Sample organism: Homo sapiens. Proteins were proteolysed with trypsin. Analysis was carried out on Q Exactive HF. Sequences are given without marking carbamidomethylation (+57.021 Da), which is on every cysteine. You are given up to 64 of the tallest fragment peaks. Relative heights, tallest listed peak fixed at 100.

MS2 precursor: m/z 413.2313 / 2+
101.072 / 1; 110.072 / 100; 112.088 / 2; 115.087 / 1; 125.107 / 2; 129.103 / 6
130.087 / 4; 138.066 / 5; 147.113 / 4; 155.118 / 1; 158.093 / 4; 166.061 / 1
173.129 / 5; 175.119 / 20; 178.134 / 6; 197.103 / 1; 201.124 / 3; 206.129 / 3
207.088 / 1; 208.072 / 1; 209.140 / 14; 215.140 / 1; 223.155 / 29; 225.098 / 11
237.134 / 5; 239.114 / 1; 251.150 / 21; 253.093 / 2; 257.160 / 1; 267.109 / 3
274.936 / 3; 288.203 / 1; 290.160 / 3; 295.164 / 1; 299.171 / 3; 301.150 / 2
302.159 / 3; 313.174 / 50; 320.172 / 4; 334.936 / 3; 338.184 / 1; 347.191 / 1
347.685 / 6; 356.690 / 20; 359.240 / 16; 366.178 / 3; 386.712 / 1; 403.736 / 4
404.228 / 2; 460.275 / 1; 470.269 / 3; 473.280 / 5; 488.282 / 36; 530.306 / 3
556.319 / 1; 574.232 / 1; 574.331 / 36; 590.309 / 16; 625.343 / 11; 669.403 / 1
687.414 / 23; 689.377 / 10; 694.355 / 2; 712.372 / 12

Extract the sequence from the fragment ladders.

Neutral precursor mass: 824.448 Da, from m/z 413.2313 at charge 2+.

y ladder as read from the C-terminus, with water plus a proton (19.018) as the base:
y1 175.119: +156.101 = R
y2 288.203: +113.084 = L/I
y3 359.240: +71.037 = A
y4 488.282: +129.042 = E
y5 625.343: +137.061 = H
y6 712.372: +87.029 = S
Spacing between the final y ion and MH+: 113.08 = L/I

b-ion ladder, read starting at the N-terminus, from a single proton (1.007):
b2 201.124: +200.117 = a gap that may be L/I + S, or T + V (this step gives no order)
b3 338.184: +137.060 = H

Spectrum assigned to LSHEALR (calc. 824.450 Da). Note that the steps do not separate L from I.

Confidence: 99%
Marked peaks:
- 175.12: y1
- 288.20: y2
- 359.24: y3
- 488.28: y4
- 625.34: y5
- 313.17: y5++
- 712.37: y6
- 356.69: y6++
- 201.12: b2
- 338.18: b3
- 158.09: y1-NH3
- 470.27: y4-H2O
- 347.69: y6-H2O++
- 320.17: b3-H2O
- 173.13: a2
- 404.23: precursor-H2O++
- 197.10: internal SH-CO
- 207.09: internal SH-H2O
- 225.10: internal SH
- 239.11: internal HE-CO
- 267.11: internal HE
- 110.07: imm(H)
- 112.09: imm(R-NH3)